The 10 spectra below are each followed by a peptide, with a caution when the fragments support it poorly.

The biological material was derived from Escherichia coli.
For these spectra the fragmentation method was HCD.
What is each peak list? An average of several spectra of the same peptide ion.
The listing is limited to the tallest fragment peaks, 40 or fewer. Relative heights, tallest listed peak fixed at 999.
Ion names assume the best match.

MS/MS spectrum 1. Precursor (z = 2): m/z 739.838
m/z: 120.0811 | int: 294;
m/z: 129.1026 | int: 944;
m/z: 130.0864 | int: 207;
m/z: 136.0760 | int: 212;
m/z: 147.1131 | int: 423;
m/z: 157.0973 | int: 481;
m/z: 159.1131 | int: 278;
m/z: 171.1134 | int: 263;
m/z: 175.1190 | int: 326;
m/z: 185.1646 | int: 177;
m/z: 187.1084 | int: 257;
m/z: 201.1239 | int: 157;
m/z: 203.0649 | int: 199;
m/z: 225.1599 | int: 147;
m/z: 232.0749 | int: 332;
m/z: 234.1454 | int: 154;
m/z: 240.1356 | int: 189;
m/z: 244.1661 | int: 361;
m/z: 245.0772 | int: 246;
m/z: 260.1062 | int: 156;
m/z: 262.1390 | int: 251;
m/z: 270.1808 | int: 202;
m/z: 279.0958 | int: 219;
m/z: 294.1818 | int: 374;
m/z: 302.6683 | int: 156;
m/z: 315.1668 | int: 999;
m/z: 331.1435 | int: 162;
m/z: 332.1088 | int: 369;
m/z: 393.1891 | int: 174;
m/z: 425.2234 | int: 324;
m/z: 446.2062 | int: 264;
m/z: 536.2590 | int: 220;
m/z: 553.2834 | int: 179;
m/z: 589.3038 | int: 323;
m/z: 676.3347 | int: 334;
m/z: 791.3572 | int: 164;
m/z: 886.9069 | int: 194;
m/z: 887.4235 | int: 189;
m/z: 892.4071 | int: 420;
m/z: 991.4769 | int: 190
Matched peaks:
147.1131 → y1 +K
262.1390 → y2 +D
589.3038 → y5 +PMV
676.3347 → y6 +S
791.3572 → y7 +D
892.4071 → y8 +T
991.4769 → y9 +V
157.0973 → b1 +(carb)-L
130.0864 → y1-NH3
129.1026 → a1
332.1088 → int(SDE)
Assignment: (carb)-LSDEVTDSPMVDK, 99%
Explained intensity: 36%; Backbone bonds with an ion: 8 of 12; From protein: MltA-interacting protein (mipA, P0A908); Stretches of unproven order: S2-E4, P9-V11

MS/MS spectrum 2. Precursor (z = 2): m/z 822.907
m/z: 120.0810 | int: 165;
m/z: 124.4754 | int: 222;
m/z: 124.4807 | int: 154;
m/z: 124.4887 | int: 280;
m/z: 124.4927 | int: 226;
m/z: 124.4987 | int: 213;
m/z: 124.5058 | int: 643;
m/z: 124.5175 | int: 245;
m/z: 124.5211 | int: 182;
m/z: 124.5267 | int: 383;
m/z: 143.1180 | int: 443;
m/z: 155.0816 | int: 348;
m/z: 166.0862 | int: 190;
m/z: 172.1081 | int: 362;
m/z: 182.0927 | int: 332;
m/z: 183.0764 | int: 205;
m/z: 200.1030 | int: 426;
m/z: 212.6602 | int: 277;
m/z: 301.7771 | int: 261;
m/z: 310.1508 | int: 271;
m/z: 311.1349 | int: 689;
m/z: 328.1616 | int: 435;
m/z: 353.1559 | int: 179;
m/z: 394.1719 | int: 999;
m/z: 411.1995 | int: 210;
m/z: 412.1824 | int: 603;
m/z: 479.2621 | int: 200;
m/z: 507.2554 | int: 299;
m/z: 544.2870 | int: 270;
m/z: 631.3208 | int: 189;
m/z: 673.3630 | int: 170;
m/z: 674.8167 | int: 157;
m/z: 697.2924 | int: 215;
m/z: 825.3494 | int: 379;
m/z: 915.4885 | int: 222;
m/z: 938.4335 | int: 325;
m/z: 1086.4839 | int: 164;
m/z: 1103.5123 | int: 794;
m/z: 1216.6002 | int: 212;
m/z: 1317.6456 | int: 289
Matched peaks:
673.3630 → y6
915.4885 → y8 +EI
Assignment: (cm)-LDDNTIEISVTPNR, 60% or something else, 40%

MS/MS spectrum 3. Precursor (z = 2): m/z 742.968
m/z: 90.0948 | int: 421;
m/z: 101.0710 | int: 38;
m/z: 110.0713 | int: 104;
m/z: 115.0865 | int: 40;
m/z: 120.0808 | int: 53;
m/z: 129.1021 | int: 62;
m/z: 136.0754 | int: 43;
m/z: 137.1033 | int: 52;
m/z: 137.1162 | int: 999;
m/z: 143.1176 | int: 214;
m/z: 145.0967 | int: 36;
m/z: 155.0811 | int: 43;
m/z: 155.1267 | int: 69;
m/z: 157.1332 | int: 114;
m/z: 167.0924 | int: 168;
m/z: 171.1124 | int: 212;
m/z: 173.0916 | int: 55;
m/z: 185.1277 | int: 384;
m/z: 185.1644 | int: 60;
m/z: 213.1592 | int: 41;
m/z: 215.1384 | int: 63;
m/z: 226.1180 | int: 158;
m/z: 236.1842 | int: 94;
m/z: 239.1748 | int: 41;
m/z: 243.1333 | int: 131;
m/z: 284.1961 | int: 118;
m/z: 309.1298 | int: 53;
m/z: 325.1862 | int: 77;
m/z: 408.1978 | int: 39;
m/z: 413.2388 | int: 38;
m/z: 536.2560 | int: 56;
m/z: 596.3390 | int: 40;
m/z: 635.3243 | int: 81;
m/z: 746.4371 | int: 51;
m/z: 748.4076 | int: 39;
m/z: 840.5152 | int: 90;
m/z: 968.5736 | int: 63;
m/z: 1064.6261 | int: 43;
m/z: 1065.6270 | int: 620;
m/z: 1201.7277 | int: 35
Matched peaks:
840.5152 → y8
968.5736 → y9 +Q
1065.6270 → y10 +P
185.1277 → b2 +LA
284.1961 → b3 +V
1201.7277 → b12
157.1332 → a2
325.1862 → int(PQV)
596.3390 → int(PQVSAL)
101.0710 → immonium Q
Assignment: LAVK(+8)PQVSALVSVR(+10), 90%
Explained intensity: 31%; Backbone bonds with an ion: 6 of 13; From protein: NADPH-dependent ferric-chelate reductase (yqjH, Q46871); Stretches of unproven order: L1-A2, V7-S12, V13-R14

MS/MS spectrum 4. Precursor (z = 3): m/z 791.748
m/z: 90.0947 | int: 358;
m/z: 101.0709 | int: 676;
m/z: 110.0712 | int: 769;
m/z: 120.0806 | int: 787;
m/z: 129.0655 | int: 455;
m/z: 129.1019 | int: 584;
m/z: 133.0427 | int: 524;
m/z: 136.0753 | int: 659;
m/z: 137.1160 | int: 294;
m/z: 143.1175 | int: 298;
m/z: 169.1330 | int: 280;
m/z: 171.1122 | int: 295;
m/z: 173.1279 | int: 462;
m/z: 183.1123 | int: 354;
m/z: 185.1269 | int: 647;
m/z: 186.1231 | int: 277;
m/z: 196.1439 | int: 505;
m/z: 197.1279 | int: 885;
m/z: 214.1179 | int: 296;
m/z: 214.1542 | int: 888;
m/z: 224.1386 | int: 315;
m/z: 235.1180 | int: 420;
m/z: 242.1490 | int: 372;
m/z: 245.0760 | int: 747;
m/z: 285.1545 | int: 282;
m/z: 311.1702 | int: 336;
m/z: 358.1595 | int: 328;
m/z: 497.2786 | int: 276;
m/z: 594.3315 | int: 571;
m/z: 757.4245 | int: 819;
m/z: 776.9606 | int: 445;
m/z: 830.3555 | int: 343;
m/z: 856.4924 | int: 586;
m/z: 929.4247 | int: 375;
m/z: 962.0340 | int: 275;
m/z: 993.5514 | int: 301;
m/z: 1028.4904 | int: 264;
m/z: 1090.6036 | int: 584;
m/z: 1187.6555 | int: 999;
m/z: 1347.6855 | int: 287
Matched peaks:
185.1269 → y1 +R(+10)
757.4245 → y6
856.4924 → y7 +V
993.5514 → y8 +H
497.2786 → y8^2+
1090.6036 → y9 +P
1187.6555 → y10 +P
594.3315 → y10^2+
1347.6855 → y11 +C(cam)
242.1490 → b2 +QL
224.1386 → b2-H2O
101.0709 → a1
214.1542 → a2
235.1180 → int(PH)
245.0760 → int(DE)
358.1595 → int(LDE)
110.0712 → immonium H
133.0427 → immonium C(cam)
Assignment: QLLDEVQSIC(cam)PPHVTIMQVR(+10), 90%
Explained intensity: 53%; Backbone bonds with an ion: 8 of 19; From protein: UTP--glucose-1-phosphate uridylyltransferase (galU, P0AEP3); Stretches of unproven order: Q1-L2, L3-I9, T15-V19

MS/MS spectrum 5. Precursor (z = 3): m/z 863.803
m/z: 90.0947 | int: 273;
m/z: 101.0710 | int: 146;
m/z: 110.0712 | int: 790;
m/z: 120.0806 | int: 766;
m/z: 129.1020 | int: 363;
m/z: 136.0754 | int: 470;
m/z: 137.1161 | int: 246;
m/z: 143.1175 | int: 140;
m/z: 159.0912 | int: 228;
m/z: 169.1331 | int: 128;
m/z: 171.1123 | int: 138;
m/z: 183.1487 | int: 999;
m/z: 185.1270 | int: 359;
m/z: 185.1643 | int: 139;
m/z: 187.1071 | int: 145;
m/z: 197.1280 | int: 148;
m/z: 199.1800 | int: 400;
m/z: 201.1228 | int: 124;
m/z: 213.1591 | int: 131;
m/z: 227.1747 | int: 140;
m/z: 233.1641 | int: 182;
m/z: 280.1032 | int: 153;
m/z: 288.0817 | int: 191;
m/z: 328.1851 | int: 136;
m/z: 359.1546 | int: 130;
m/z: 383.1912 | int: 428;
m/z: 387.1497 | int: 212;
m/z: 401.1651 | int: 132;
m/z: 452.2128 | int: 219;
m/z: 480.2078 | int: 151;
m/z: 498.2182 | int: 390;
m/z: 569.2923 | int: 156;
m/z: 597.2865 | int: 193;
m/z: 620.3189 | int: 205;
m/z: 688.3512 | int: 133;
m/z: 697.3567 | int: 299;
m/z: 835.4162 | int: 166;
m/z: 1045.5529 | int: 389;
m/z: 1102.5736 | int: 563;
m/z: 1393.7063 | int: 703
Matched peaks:
185.1270 → y1 +R(+10)
835.4162 → y7
1045.5529 → y9 +PL
1102.5736 → y10 +G
620.3189 → y11^2+ +H
1393.7063 → y13 +PG
697.3567 → y13^2+
227.1747 → b2 +LL
688.3512 → y13-H2O^2+
199.1800 → a2
143.1175 → int(LG-CO)
171.1123 → int(LG)
185.1643 → int(VI-CO)
201.1228 → int(LS)
213.1591 → int(VI)
288.0817 → int(GDD)
328.1851 → int(DVI)
383.1912 → int(PLGD)
387.1497 → int(GDDV)
401.1651 → int(LGDD)
498.2182 → int(PLGDD)
597.2865 → int(PLGDDV)
110.0712 → immonium H
120.0806 → immonium F
136.0754 → immonium Y
Assignment: LLPLGDDVIFIPGHGPLSTLGYER(+10), 90%
Explained intensity: 68%; Backbone bonds with an ion: 7 of 23; From protein: Hydroxyacylglutathione hydrolase GloC (gloC, P75849); Stretches of unproven order: P3-I11, P12-G13, P16-L17, S18-E23

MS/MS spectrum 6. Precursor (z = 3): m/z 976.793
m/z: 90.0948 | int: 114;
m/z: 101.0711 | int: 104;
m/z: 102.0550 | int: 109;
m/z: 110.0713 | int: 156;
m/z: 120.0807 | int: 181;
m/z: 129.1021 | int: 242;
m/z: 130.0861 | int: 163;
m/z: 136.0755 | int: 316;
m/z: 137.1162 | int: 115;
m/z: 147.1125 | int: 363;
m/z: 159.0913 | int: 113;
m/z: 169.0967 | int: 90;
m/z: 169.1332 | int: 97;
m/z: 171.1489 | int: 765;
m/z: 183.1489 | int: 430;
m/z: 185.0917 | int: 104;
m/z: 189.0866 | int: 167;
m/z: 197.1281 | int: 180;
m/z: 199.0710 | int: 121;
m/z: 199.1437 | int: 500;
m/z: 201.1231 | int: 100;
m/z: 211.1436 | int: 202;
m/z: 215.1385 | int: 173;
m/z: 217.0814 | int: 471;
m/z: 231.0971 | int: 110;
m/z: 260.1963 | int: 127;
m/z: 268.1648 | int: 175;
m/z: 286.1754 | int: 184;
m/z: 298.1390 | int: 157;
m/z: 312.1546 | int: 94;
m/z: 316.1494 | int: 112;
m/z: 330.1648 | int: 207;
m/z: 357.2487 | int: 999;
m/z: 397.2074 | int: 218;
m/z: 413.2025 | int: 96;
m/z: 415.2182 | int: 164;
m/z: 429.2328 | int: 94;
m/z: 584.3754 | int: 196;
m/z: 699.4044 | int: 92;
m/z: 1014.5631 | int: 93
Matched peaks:
147.1125 → y1 +K
260.1963 → y2 +I
357.2487 → y3 +P
584.3754 → y6 +AGV
699.4044 → y7 +D
1014.5631 → y10 +ALM
217.0814 → b2 +SE
330.1648 → b3 +I
129.1021 → y1-H2O
130.0861 → y1-NH3
199.0710 → b2-H2O
312.1546 → b3-H2O
413.2025 → b4-H2O
189.0866 → a2
102.0550 → immonium E
Assignment: SEITESNGSSSM(ox)ASVCGASLALMDAGVPIK, 75% or SEITESNGSSSMASVCGASLALM(ox)DAGVPIK, 15%
From protein: Polyribonucleotide nucleotidyltransferase (pnp, P05055)

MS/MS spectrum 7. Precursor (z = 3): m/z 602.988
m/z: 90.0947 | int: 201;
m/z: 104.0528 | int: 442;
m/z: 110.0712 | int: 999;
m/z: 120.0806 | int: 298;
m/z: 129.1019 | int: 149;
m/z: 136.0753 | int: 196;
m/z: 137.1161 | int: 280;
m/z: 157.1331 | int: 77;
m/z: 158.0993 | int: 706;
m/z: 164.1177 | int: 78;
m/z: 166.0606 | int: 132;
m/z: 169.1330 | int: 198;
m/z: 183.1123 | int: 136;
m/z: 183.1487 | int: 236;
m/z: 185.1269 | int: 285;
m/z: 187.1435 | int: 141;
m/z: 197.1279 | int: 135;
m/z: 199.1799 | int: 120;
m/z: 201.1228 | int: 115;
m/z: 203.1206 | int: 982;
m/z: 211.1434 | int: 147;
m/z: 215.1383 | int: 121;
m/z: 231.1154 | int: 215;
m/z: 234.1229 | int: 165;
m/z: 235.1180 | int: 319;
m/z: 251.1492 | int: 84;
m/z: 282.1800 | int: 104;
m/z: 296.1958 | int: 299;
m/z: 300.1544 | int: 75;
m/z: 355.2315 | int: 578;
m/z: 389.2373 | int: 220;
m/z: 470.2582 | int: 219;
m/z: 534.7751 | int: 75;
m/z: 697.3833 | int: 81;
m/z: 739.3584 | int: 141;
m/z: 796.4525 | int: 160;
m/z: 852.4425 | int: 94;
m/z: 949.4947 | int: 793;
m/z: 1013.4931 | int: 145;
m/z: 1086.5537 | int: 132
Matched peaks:
185.1269 → y1 +R(+10)
355.2315 → y3 +GL
470.2582 → y4 +D
1013.4931 → y9
231.1154 → b2 +MV
739.3584 → y7-CH4SO
852.4425 → y8-CH4SO
949.4947 → y9-CH4SO
1086.5537 → y10-CH4SO
203.1206 → a2
282.1800 → int(PIA)
104.0528 → immonium M
110.0712 → immonium H
Assignment: MVVTLIHPIAM(ox)DDGLR(+10), 90%
Explained intensity: 51%; Backbone bonds with an ion: 5 of 15; Stretches of unproven order: M1-V2, V3-H7, P8-D12, G14-L15

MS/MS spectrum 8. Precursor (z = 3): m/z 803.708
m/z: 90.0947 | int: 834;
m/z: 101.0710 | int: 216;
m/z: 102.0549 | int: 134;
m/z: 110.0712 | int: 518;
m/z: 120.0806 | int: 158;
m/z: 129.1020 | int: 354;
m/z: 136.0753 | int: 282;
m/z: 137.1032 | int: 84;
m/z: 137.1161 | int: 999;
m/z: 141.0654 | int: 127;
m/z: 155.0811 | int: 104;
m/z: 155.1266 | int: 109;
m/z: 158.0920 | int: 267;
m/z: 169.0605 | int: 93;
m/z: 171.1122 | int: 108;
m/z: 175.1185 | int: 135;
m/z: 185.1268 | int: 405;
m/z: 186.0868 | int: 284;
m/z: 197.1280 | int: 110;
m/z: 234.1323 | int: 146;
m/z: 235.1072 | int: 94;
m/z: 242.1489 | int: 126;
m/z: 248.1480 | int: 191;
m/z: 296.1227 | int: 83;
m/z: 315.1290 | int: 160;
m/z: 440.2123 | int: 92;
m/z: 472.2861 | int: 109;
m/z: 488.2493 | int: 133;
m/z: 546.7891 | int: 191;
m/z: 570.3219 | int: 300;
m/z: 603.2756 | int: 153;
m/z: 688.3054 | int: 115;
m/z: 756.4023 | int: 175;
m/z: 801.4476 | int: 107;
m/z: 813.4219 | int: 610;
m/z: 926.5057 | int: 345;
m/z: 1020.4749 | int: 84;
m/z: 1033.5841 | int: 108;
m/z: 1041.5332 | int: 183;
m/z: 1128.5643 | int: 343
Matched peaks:
186.0868 → b2 +NA
315.1290 → b3 +E
169.0605 → b2-NH3
158.0920 → a2
101.0710 → immonium Q
102.0549 → immonium E
Assignment: NAEK(ox)QAMEDNKSDIGWGSQIR(ox), 60% or something else, 40%

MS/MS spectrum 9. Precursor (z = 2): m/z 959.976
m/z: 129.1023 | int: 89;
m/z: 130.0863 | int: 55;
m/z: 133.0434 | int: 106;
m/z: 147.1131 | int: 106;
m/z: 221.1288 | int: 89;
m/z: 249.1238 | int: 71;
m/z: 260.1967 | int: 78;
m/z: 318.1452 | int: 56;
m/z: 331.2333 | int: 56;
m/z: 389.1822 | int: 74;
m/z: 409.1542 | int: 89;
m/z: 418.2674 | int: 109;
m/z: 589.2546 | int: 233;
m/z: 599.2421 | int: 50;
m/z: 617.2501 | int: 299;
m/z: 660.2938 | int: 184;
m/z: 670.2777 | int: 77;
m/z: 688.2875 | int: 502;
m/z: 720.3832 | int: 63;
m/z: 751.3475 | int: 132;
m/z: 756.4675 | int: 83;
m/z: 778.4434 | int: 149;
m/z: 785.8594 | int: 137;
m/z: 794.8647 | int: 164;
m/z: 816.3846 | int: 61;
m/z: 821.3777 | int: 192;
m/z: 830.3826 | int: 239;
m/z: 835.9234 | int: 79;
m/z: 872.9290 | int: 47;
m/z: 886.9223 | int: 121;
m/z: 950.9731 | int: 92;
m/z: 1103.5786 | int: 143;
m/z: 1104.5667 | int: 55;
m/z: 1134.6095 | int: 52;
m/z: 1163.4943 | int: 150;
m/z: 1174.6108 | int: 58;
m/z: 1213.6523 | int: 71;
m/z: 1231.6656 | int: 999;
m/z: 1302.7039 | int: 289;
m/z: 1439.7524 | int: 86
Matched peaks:
147.1131 → y1 +K
260.1967 → y2 +I
331.2333 → y3 +A
418.2674 → y4 +S
756.4675 → y7 +PLQ
1134.6095 → y11
1231.6656 → y12 +P
1302.7039 → y13 +A
1439.7524 → y14 +H
720.3832 → y14^2+
835.9234 → y16^2+ +C(cam)A
249.1238 → b2 +TF
409.1542 → b3 +C(cam)
617.2501 → b5 +AH
688.2875 → b6 +A
1163.4943 → b11
751.3475 → b14^2+ +PLQ
794.8647 → b15^2+ +S
830.3826 → b16^2+ +A
886.9223 → b17^2+ +I
129.1023 → y1-H2O
130.0863 → y1-NH3
1213.6523 → y12-H2O
599.2421 → b5-H2O
670.2777 → b6-H2O
785.8594 → b15-H2O^2+
821.3777 → b16-H2O^2+
221.1288 → a2
589.2546 → a5
660.2938 → a6
950.9731 → precursor-H2O^2+
133.0434 → immonium C(cam)
Assignment: TFC(cam)AHAPGAVEPLQSAIK with a sodium ion in place of a proton (+21.982 Da) (unlocalised), 99%
From protein: NADH-quinone oxidoreductase subunit F (nuoF, P31979)

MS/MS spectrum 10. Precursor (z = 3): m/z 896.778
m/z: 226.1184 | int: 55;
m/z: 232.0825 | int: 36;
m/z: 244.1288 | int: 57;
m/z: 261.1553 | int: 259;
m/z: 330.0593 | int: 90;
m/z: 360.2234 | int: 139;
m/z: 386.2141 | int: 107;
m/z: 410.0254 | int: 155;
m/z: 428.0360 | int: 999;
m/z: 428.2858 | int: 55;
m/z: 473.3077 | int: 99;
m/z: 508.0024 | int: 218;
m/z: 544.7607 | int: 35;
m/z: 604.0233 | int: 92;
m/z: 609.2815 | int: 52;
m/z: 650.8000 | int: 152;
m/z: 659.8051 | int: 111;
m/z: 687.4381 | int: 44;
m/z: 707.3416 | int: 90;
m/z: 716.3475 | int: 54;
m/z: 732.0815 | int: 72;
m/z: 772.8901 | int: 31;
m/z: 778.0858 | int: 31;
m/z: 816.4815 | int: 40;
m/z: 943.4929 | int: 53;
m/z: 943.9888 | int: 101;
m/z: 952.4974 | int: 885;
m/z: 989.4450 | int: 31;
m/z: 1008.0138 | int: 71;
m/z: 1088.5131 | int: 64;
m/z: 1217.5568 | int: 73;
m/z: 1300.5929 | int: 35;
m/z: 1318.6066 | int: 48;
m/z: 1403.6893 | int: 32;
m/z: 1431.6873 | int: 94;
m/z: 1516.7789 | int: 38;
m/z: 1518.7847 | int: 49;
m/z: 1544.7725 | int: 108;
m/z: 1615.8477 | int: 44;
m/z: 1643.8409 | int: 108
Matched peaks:
261.1553 → y2 +NK
360.2234 → y3 +V
473.3077 → y4 +L
687.4381 → y6 +TL
816.4815 → y7 +E
244.1288 → y2-NH3
Assignment: VIVNAKTQRPST(ph)CNT(ph)VETLLVNK, 15% or VIVNAKT(ph)QRPSTCNT(ph)VETLLVNK, 15% or VIVNAKTQRPS(ph)TCNT(ph)VETLLVNK, 15% or VIVNAKTQRPS(ph)T(ph)CNTVETLLVNK, 5% or something else, 50%